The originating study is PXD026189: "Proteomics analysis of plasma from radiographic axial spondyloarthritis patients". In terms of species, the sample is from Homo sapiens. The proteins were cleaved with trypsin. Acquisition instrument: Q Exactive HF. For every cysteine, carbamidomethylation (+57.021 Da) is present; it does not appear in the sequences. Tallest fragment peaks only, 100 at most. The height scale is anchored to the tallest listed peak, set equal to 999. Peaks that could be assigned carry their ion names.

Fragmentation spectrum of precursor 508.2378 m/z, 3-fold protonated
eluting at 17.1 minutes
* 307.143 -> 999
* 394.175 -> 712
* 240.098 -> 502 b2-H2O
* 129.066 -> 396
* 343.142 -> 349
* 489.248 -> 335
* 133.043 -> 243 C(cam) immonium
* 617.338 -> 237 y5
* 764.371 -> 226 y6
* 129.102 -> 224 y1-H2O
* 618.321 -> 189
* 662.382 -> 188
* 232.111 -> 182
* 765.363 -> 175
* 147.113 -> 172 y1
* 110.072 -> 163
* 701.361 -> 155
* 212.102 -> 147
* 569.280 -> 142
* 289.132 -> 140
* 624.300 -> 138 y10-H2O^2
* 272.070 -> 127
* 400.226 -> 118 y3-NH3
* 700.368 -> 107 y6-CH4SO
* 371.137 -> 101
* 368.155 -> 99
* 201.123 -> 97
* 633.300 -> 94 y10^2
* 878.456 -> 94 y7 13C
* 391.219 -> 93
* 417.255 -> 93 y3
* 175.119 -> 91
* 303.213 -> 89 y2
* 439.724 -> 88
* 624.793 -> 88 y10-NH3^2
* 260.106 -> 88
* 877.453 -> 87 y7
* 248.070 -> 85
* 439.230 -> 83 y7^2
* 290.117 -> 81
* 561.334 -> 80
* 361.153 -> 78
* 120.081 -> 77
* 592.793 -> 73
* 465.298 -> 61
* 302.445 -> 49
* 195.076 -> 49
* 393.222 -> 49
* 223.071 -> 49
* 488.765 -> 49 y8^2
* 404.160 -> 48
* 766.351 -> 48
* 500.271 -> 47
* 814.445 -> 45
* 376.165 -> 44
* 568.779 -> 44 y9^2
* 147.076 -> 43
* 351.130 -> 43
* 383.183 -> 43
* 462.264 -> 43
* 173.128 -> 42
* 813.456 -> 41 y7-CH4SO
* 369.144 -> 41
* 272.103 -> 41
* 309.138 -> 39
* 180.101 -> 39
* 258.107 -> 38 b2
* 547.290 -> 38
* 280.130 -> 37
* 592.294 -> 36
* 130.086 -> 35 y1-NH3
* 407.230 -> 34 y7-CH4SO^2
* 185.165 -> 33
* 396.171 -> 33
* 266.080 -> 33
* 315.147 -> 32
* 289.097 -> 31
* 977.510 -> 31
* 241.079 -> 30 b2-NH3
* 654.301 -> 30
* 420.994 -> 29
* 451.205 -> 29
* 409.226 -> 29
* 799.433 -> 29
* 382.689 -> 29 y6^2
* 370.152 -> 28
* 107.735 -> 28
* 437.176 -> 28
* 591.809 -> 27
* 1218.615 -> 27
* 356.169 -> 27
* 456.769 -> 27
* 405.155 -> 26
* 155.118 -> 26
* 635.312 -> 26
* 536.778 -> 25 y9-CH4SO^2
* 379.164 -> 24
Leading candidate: EQQ[Deamidated]CVIM[Oxidation]AENRK
Assignment confidence: strong, 90%
Close rivals: n/a
Mods: deamidation on Q3 and oxidation on M7
Theoretical neutral mass: 1521.6916 Da
Error: +0.0 ppm
Intensity explained: 29%
Bond coverage: 9 of 11
Observed mass: 1521.692 Da